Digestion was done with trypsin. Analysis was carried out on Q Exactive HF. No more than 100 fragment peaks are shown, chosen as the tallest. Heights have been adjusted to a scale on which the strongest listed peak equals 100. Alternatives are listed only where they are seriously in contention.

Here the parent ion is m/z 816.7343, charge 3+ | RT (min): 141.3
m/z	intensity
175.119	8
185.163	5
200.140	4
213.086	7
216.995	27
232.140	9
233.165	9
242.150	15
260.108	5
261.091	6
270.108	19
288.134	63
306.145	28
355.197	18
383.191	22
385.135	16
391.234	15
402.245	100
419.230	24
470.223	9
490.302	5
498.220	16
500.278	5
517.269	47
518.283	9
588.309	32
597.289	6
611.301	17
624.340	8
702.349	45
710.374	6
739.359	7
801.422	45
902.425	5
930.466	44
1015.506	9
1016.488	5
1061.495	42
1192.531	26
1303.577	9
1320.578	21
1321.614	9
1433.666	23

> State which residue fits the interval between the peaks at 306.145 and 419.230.
The observed gap, 113.085, agrees with the residue mass of leucine or isoleucine (L/I), 113.084.

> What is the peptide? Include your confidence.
{"GTFIVDPDGIIQMMEVNADGIGR": 0.99}

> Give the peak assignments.
175.119 is y(1), 213.086 is DP internal, 232.140 is y(2), 242.150 is IQ internal, 260.108 is QM internal, 261.091 is ME internal, 270.108 is PDG internal, 288.134 is b(3)-18, 306.145 is b(3), 383.191 is PDGI internal, 385.135 is DPDG internal, 391.234 is a(4), 402.245 is y(4), 419.230 is b(4), 500.278 is b(5)-18, 517.269 is y(5), 588.309 is y(6), 702.349 is y(7), 801.422 is y(8), 902.425 is b(9), 930.466 is y(9), 1015.506 is b(10), 1061.495 is y(10), 1192.531 is y(11), 1303.577 is y(12)-17, 1320.578 is y(12), 1433.666 is y(13)

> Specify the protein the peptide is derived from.
Alkyl hydroperoxide reductase C (ahpC, O66265), residues 120 to 142.

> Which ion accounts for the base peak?
The identity of the m/z 402.245 peak is y(4): the last 4 residues (GIGR), charge 1+.

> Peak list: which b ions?
b3, b4, b9 and b10.

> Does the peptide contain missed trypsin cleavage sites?
Zero missed sites.